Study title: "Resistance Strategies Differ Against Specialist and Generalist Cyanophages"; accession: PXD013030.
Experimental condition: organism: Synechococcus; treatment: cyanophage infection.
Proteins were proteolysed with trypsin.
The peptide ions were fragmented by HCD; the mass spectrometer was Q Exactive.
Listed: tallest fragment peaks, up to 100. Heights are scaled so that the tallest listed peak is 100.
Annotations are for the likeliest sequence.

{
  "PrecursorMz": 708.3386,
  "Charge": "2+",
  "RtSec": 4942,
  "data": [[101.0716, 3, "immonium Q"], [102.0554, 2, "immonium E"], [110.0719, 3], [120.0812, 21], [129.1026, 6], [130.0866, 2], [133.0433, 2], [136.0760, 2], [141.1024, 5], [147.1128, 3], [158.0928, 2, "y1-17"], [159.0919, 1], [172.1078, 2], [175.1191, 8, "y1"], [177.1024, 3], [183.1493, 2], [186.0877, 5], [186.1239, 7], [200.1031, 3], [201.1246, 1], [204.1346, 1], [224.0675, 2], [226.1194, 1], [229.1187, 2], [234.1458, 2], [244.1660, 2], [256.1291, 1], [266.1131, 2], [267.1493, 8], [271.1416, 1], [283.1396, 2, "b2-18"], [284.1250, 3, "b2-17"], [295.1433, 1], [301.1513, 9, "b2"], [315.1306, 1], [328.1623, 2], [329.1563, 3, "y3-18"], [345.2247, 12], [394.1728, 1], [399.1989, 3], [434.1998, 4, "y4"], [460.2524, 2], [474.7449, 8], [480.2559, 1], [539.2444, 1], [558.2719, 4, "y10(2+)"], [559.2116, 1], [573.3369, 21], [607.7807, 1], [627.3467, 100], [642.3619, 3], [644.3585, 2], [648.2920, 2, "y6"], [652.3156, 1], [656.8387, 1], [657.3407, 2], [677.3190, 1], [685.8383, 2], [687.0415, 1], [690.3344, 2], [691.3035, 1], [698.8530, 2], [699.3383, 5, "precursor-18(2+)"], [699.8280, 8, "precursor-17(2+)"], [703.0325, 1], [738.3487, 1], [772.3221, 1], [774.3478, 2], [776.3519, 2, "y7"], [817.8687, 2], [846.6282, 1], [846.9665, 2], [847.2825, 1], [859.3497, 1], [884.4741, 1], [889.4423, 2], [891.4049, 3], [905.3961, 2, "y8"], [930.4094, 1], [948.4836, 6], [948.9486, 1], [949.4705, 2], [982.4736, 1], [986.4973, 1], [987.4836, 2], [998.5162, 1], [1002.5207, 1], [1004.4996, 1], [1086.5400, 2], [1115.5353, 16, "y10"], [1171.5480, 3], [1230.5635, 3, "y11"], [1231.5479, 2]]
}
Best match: K(cam)DPLEQVDSGDR
Confidence: 70%
Next best: (cam)-KDPLEQVDSGDR [15%]
Measured neutral mass: 1414.663 Da